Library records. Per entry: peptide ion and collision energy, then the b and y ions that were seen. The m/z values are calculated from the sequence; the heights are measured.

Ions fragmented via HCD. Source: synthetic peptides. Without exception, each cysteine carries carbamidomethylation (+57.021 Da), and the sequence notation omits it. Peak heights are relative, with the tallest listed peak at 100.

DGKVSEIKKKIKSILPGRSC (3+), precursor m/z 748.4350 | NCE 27
179.048,50 (y1) | 301.151,20 (b3) | 400.219,40 (b4)
576.256,100 (y5) | 613.877,30 (b11^2) | 629.869,10 (y11^2)
677.924,60 (b12^2) | 689.340,40 (y6) | 721.440,20 (b13^2)
777.983,40 (b14^2) | 802.424,20 (y7) | 814.506,10 (y14^2)
834.525,90 (b15^2) | 879.027,10 (y15^2) | 889.456,60 (y8)
922.543,80 (y16^2) | 972.077,60 (y17^2) | 1017.551,30 (y9)
1130.635,10 (y10)

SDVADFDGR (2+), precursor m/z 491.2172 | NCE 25
203.066,24 (b2) | 232.140,11 (y2) | 302.135,31 (b3)
347.167,5 (y3) | 373.172,6 (b4) | 390.188,11 (y7^2)
488.199,2 (b5) | 494.236,20 (y4) | 609.263,57 (y5)
680.300,100 (y6) | 779.368,26 (y7) | 894.395,2 (y8)

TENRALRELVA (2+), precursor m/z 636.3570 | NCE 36
189.123,13 (y2) | 231.098,18 (b2) | 421.236,12 (b7^2)
485.757,15 (b8^2) | 501.242,10 (b4) | 521.312,100 (y9^2)
542.299,16 (b9^2) | 572.279,5 (b5) | 585.833,4 (y10^2)
587.351,5 (y5) | 591.833,10 (b10^2) | 685.363,6 (b6)
700.435,10 (y6) | 771.472,27 (y7)

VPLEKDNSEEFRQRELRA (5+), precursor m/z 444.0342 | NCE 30
197.128,3 (b2) | 359.209,36 (y8^3) | 386.725,3 (y6^2)
402.223,8 (y9^3) | 445.237,8 (y10^3) | 474.248,15 (y11^3)
506.751,2 (b9^2) | 512.262,49 (y12^3) | 538.310,5 (y8^2)
550.605,30 (y13^3) | 593.303,70 (y14^3) | 602.831,3 (y9^2)
636.317,100 (y15^3) | 674.012,52 (y16^3) | 710.868,2 (y11^2)
767.890,3 (y12^2) | 825.403,4 (y13^2) | 889.451,1 (y14^2)

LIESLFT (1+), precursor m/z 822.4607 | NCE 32
227.175,100 (b2) | 267.134,32 (y2) | 356.218,35 (b3)
380.218,6 (y3) | 443.250,75 (b4) | 467.250,1 (y4)
556.334,12 (b5) | 703.403,2 (b6)

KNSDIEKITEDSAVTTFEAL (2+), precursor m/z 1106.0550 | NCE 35
132.102,48 (y1) | 203.139,33 (y2) | 243.145,15 (b2)
330.177,10 (b3) | 445.204,63 (b4) | 558.288,58 (b5)
637.317,22 (b11^2) | 680.833,13 (b12^2) | 681.345,12 (y6)
687.331,78 (b6) | 716.352,100 (b13^2) | 765.886,39 (b14^2)
815.426,72 (b7) | 816.410,25 (b15^2) | 866.934,15 (b16^2)
928.510,75 (b8) | 1029.557,27 (b9) | 1158.600,25 (b10)
1273.627,21 (b11) | 1431.696,21 (b13)

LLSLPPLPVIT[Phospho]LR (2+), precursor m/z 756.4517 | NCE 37
175.119,21 (y1) | 227.175,100 (b2) | 288.203,34 (y2)
314.207,70 (b3) | 389.715,5 (y6^2) | 469.217,3 (y3)
543.310,16 (y9^2) | 778.422,21 (y6) | 831.534,6 (b8)
1085.612,22 (y9) | 1285.728,3 (y11)